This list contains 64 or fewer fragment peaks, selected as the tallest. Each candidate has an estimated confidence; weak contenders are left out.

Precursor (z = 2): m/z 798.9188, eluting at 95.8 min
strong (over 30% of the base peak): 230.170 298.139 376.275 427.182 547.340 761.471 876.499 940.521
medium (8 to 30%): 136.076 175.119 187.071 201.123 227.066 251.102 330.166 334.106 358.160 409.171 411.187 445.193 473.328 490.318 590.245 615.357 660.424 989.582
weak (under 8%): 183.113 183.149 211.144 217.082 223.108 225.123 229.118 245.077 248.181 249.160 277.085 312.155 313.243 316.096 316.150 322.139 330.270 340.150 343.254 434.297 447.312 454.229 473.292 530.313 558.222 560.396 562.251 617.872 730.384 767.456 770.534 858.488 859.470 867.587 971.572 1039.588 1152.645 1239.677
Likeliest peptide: [Acetyl]-SDLSYLDTLGNK[TMT6plex] (prob. 0.99)
Modifications: acetylation on the N-terminus and a TMT 6/10/11-plex tag on K12
Molecular formula: C67[13C]4H114N15[15N]O25
Error: -0.9 ppm
Backbone bonds with an ion: 10 of 11
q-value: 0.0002
Protein: LEM domain-containing protein Bocksbeutel (bocks, Q709R6)
Organism: Drosophila melanogaster
Fragment ions: Y immonium = 136.076 | LS-H2O internal = 183.113 | LS internal = 201.123 | a2 = 217.082 | SY-CO internal = 223.108 | b2-H2O = 227.066 | DL internal = 229.118 | intact tag = 230.170 | b2 = 245.077 | SY internal = 251.102 | DLS-H2O internal = 298.139 | DLS internal = 316.150 | a3 = 330.166 | b3-H2O = 340.150 | b3 = 358.160 | y1 = 376.275 | b4-H2O = 427.182 | b4 = 445.193 | y2-NH3 = 473.292 | y2 = 490.318 | y3-NH3 = 530.313 | y3 = 547.340 | b5-H2O = 590.245 | y4 = 660.424 | y5 = 761.471 | y6-H2O = 858.488 | y6-NH3 = 859.470 | y6 = 876.499 | y7-H2O = 971.572 | y7 = 989.582 | y8 = 1152.645 | y9 = 1239.677

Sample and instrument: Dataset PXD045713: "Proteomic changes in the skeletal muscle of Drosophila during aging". Species of origin: Drosophila melanogaster. Digest: trypsin. Precursors were fragmented using HCD; instrument: Orbitrap Fusion.